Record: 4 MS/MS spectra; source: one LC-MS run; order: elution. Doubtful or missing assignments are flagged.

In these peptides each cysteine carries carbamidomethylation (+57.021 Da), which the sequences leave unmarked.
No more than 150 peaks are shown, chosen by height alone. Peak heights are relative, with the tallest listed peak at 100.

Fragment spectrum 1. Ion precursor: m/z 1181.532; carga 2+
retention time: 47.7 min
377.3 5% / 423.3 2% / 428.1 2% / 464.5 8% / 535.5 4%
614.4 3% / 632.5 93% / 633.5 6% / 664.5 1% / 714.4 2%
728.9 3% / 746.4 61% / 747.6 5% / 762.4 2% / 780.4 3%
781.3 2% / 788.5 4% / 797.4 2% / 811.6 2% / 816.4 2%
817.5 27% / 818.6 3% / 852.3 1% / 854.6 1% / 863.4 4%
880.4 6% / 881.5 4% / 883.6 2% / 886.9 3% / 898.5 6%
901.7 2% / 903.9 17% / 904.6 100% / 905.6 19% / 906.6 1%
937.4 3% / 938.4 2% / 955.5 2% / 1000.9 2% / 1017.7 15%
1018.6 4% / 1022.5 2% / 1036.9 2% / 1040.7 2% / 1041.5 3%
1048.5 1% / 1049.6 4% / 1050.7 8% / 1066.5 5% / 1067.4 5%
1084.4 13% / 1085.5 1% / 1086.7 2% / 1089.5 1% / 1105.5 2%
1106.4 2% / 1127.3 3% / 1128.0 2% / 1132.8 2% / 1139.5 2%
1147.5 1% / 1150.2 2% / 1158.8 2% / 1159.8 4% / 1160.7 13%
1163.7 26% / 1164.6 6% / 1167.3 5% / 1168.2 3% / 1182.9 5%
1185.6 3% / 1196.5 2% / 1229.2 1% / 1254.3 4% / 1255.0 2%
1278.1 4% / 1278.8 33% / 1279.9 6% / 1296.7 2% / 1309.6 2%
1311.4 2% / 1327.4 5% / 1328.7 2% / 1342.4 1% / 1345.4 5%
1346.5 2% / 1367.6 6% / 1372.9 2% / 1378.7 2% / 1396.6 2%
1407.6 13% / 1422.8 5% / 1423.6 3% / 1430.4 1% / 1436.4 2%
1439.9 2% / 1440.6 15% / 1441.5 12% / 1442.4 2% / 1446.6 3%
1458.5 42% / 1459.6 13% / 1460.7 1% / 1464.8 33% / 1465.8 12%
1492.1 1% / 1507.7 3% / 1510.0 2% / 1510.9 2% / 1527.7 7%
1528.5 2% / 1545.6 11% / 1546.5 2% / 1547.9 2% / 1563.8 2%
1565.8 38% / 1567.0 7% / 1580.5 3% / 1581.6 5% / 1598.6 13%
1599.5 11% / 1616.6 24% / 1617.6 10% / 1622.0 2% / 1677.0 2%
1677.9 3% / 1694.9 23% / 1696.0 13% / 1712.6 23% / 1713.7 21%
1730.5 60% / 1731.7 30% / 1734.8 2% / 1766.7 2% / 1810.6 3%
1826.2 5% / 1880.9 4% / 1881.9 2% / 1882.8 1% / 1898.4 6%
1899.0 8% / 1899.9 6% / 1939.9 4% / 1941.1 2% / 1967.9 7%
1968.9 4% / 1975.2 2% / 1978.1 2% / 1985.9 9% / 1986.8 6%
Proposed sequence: VYCNMETGETCISANPASVPR(+6.02)
Estimated confidence: 98%
Intensity explained: 76%
What each peak is: y3 at 377.3 | y4 at 464.5 | y5 at 535.5 | y6 at 632.5 | y7 at 746.4 | y8 at 817.5 | y9 at 904.6 | y10 at 1017.7 | y12 at 1278.8 | y13 at 1407.6 | y14 at 1464.8 | y15 at 1565.8 | y16 at 1694.9 | y18 at 1939.9 | y19²⁺ at 1050.7 | b7 at 898.5 | b8 at 955.5 | b9 at 1084.4 | b10 at 1185.6 | b11 at 1345.4 | b12 at 1458.5 | b13 at 1545.6 | b14 at 1616.6 | b15 at 1730.5 | b17 at 1899.0 | b18 at 1985.9 | y6-H2O at 614.4 | y11-NH3 at 1160.7 | y16-NH3 at 1677.9 | b6-NH3 at 780.4 | b7-H2O at 880.4 | b8-H2O at 937.4 | b9-H2O at 1066.5 | b9-NH3 at 1067.4 | b11-H2O at 1327.4 | b12-H2O at 1440.6 | b13-H2O at 1527.7 | b14-H2O at 1598.6 | b15-H2O at 1712.6 | b16-NH3 at 1810.6 | b17-H2O at 1880.9 | b18-H2O at 1967.9 | y6 iso1 at 633.5 | y7 iso1 at 747.6 | b6-NH3 iso1 at 781.3 | y8 iso1 at 818.6 | y9 iso1 at 905.6 | y10 iso1 at 1018.6 | b9 iso1 at 1085.5 | y12 iso1 at 1279.9 | b11 iso1 at 1346.5 | b12 iso1 at 1459.6 | y14 iso1 at 1465.8 | b13 iso1 at 1546.5 | b14-H2O iso1 at 1599.5 | b14 iso1 at 1617.6 | y16 iso1 at 1696.0 | b15 iso1 at 1731.7 | b17 iso1 at 1899.9 | y18 iso1 at 1941.1 | b18 iso1 at 1986.8

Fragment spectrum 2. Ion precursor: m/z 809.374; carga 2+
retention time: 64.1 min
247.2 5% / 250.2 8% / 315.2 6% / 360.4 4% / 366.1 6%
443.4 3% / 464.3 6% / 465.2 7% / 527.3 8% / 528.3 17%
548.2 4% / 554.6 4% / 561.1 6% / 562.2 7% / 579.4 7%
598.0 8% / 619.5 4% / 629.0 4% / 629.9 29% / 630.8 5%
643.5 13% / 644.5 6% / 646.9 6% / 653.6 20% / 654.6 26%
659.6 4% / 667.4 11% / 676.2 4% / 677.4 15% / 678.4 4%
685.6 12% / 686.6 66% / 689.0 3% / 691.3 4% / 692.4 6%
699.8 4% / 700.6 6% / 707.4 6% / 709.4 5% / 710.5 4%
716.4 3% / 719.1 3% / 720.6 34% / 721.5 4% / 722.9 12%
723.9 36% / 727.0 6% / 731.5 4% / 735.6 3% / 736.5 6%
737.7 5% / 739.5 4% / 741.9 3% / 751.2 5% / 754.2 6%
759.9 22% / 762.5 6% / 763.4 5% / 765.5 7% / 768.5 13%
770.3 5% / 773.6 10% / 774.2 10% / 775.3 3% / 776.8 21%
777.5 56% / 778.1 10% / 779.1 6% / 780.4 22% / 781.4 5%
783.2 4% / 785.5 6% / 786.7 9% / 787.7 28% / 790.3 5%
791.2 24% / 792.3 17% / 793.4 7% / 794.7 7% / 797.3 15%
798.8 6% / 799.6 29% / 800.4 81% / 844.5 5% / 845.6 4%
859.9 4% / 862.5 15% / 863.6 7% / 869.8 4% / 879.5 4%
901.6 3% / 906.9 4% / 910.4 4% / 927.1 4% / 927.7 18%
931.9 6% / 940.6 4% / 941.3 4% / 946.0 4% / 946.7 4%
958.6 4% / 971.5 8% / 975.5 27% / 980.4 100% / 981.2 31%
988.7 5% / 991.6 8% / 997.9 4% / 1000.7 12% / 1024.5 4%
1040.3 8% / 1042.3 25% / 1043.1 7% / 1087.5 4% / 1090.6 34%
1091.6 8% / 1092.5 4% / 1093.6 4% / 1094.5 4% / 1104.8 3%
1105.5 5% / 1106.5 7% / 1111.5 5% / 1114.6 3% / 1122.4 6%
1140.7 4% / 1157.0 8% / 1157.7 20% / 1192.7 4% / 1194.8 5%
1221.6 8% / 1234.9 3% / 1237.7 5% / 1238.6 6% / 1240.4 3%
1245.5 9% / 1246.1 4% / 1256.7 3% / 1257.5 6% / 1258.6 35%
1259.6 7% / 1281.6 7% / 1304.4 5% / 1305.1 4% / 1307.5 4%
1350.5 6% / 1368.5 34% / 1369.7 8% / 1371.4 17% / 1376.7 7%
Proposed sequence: VFITDDFHDMM(+15.99)PK(+6.02)
Estimated confidence: 65%
Other contenders: VFITDDFHDM(+15.99)MPK(+6.02) 35%
What each peak is (top candidate): y2 at 250.2 | y4 at 528.3 | y5 at 643.5 | y6 at 780.4 | y8 at 1042.3 | y9 at 1157.7 | y10 at 1258.6 | y10²⁺ at 629.9 | y11 at 1371.4 | y11²⁺ at 686.6 | y12²⁺ at 759.9 | b2 at 247.2 | b6 at 691.3 | b8 at 975.5 | b9 at 1090.6 | b10 at 1221.6 | b11 at 1368.5 | b11-H2O at 1350.5 | precursor-H2O²⁺ at 800.4 | y5 iso1 at 644.5 | y6 iso1 at 781.4 | y8 iso1 at 1043.1 | b9 iso1 at 1091.6 | y10 iso1 at 1259.6 | b11 iso1 at 1369.7

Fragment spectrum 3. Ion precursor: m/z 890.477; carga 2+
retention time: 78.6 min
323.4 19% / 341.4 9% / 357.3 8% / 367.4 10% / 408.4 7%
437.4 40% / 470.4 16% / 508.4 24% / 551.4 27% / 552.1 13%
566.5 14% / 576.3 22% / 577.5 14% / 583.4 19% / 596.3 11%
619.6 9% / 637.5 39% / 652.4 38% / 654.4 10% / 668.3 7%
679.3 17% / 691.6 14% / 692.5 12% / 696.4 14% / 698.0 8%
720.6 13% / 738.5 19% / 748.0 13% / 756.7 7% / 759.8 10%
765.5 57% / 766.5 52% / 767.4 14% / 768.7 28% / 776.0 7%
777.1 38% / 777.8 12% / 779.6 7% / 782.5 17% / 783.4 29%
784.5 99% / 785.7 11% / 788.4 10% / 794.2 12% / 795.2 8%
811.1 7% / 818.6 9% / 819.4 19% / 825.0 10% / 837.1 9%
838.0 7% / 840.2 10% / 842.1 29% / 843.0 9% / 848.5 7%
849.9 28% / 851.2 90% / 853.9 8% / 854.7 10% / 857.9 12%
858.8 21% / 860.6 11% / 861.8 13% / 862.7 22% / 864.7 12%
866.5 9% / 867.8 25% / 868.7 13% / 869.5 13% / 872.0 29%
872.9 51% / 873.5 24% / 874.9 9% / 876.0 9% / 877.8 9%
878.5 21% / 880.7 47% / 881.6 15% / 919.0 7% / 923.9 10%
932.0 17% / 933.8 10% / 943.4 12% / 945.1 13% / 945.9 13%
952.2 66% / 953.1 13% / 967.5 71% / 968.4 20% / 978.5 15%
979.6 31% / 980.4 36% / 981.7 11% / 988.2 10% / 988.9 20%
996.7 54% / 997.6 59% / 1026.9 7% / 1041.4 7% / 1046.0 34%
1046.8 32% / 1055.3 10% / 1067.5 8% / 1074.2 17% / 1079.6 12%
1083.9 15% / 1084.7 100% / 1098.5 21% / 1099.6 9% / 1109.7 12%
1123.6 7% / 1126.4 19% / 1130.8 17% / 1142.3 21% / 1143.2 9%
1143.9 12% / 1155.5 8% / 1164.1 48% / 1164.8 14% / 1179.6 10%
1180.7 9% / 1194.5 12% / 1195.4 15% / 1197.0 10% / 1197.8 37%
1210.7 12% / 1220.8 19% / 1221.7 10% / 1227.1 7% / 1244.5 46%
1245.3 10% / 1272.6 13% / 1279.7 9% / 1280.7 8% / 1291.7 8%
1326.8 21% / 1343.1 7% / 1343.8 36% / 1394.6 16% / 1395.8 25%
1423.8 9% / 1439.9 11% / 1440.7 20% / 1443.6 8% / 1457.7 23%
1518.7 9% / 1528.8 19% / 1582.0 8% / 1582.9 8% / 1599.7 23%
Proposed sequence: LIINELSNVM(+15.99)EANAAR(+6.02)
Estimated confidence: 99%
Intensity explained: 23%
What each peak is: y3 at 323.4 | y4 at 437.4 | y5 at 508.4 | y6 at 637.5 | y7 at 784.5 | y9 at 997.6 | y10 at 1084.7 | y11 at 1197.8 | y12 at 1326.8 | b5 at 583.4 | b6 at 696.4 | b9 at 996.7 | b12 at 1343.8 | b14 at 1528.8 | y8-NH3 at 866.5 | y13-NH3 at 1423.8 | b5-NH3 at 566.5 | b7-H2O at 765.5 | b13-H2O at 1439.9

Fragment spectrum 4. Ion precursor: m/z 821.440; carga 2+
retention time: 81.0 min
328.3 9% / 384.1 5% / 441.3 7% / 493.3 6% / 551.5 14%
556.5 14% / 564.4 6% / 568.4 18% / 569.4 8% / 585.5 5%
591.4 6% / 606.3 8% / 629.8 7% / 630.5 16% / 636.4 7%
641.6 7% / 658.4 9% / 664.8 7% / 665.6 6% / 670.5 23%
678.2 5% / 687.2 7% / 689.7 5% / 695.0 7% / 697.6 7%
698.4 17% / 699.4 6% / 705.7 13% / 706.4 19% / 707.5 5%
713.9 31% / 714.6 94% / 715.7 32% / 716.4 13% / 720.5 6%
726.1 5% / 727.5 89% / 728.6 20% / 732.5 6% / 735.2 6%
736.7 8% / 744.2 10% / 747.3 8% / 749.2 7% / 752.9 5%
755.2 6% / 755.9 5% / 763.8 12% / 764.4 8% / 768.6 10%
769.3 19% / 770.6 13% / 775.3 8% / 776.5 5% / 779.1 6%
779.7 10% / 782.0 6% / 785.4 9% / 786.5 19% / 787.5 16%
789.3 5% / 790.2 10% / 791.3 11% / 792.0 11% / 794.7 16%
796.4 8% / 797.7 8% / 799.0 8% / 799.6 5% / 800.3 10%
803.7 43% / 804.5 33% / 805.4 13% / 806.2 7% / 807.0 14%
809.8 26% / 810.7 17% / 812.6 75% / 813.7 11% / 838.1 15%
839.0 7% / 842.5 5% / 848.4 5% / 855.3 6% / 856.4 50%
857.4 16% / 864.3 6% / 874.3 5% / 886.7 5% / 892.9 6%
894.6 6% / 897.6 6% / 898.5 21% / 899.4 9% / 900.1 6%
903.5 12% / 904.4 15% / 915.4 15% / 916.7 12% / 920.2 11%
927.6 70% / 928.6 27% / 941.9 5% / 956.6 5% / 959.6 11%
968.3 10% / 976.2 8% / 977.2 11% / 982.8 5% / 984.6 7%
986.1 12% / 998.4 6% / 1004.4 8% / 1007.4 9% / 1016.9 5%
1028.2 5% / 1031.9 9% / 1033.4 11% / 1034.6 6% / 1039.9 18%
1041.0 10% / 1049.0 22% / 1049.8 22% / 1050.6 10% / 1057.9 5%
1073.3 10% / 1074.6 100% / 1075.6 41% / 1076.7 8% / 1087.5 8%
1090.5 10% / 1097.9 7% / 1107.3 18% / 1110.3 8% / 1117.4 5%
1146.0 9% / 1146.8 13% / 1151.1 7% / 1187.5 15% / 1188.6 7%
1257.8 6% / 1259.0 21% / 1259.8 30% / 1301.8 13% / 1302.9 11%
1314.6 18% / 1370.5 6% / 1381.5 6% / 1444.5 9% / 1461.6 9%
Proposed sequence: LVQNLFAEGNDLFR(+6.02)
Estimated confidence: 99%
Intensity explained: 32%
What each peak is: y2 at 328.3 | y3 at 441.3 | y4 at 556.5 | y5 at 670.5 | y6 at 727.5 | y7 at 856.4 | y8 at 927.6 | y9 at 1074.6 | y11 at 1301.8 | b5 at 568.4 | b7 at 786.5 | b5-NH3 at 551.5 | b6-NH3 at 698.4 | b7-H2O at 768.6 | b8-H2O at 897.6 | precursor-H2O²⁺ at 812.6 | b5 iso1 at 569.4 | b6-NH3 iso1 at 699.4 | y6 iso1 at 728.6 | y7 iso1 at 857.4 | y8 iso1 at 928.6 | y9 iso1 at 1075.6 | y11 iso1 at 1302.9

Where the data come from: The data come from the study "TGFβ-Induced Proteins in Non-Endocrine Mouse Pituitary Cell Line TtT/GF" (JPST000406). Sample origin: Mus musculus. Recorded for this sample: strain: TtT/GF; material: cultured cells; silac mix: vehicle (light) and TGFβ (heavy); fraction: fraction 4. The digesting enzyme was trypsin. Mass spectrometer used: LTQ Orbitrap. Fragment m/z values are accurate only to about 0.5.